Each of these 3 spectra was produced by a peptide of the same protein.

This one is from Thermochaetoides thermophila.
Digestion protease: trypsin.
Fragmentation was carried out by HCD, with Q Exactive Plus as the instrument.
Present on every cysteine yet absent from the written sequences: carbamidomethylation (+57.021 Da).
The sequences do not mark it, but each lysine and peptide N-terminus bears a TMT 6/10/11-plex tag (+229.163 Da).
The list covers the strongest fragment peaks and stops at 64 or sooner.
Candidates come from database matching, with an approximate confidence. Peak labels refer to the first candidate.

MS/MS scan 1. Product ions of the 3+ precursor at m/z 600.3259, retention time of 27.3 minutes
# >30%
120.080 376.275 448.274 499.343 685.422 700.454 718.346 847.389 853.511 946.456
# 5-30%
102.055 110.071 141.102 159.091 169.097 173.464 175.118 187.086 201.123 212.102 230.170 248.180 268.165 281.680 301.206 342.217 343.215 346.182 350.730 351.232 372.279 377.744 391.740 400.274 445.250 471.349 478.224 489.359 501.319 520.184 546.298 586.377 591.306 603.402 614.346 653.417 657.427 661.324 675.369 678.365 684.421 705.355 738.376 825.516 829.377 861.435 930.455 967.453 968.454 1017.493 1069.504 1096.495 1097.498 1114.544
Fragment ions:
mz,ion
685.422,b4
499.343,b3
847.389,y8
718.346,y7
853.511,b6
946.456,y9
546.298,y5
159.091,immonium W
400.274,b2
169.097,internal-PA
1017.493,y10
230.170,whole tag
1114.544,y11
346.182,y3
175.118,y1
657.427,a4
829.377,y8-H2O
661.324,y6
471.349,a3
445.250,y4
141.102,internal-PA-CO
268.165,internal-PAV
825.516,a6
102.055,immonium E
201.123,internal-TV
372.279,a2
ID: GLVWPAVEGDTVGNR, probability 99%
Likely also present: AFPCFDEPNLK/3 at m/z 599.32, with y1 376.275, b2 448.274, y2 489.359, y3 603.402, y4 700.454, b4 705.355, b6 967.453, b7 1096.495

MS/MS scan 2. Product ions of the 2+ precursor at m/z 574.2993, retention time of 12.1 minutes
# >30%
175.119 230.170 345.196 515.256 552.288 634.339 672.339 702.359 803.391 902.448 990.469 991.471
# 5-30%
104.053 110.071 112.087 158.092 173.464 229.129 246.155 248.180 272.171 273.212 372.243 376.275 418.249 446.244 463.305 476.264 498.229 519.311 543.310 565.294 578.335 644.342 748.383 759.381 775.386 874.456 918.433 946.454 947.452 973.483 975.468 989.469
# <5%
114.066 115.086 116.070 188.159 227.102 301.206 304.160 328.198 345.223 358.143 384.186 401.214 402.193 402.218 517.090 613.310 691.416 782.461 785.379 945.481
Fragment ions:
mz,ion
175.119,y1
672.339,b4
902.448,b6
345.196,b1
702.359,y6
230.170,whole tag
476.264,y4
446.244,b2
973.483,b7
229.129,y2-NH3
158.092,y1-NH3
104.053,immonium M
565.294,precursor-H2O 2+
418.249,a2
644.342,a4
874.456,a6
246.155,y2
112.087,immonium R-NH3
227.102,internal-PE
328.198,y3-NH3
358.143,internal-PEM
345.223,y3
ID: DTPEMVAR, probability 99%

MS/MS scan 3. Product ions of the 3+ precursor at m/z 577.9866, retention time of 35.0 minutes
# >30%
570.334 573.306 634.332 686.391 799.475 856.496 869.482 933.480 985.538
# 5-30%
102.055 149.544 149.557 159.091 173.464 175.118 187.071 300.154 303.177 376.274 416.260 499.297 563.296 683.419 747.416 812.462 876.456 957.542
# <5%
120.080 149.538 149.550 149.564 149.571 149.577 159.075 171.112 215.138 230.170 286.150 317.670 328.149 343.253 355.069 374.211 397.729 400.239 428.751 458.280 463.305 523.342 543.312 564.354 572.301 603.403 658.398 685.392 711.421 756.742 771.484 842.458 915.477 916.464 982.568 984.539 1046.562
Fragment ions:
mz,ion
686.391,b4
573.306,b3
985.538,b7
634.332,y5
869.482,y8-CH4SO
570.334,y5-CH4SO
933.480,y8
799.475,b5
856.496,b6
747.416,y6
683.419,y6-CH4SO
563.296,y4
416.260,y3
187.071,internal-GE
499.297,y4-CH4SO
175.118,y1
102.055,immonium E
303.177,y2
300.154,internal-LGE
812.462,y7-CH4SO
957.542,a7
876.456,y7
458.280,b2
230.170,whole tag
658.398,a4
771.484,a5
1046.562,y9
286.150,y2-NH3
982.568,y9-CH4SO
915.477,y8-H2O
343.253,b1
374.211,y6 2+
171.112,internal-LG
159.075,internal-GE-CO
317.670,y5 2+
ID: IDDILGEIAM(ox)IQR, probability 99%

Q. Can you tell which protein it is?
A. Uncharacterized protein (CTHT_0015440, G0S1Z9, Chaetomium thermophilum).

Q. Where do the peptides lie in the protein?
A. DTPEMVAR (216-223), GLVWPAVEGDTVGNR (270-284), IDDILGEIAMIQR (774-786).

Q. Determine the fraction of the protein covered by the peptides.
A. They cover 4% of the protein, 36 of its 1003 residues.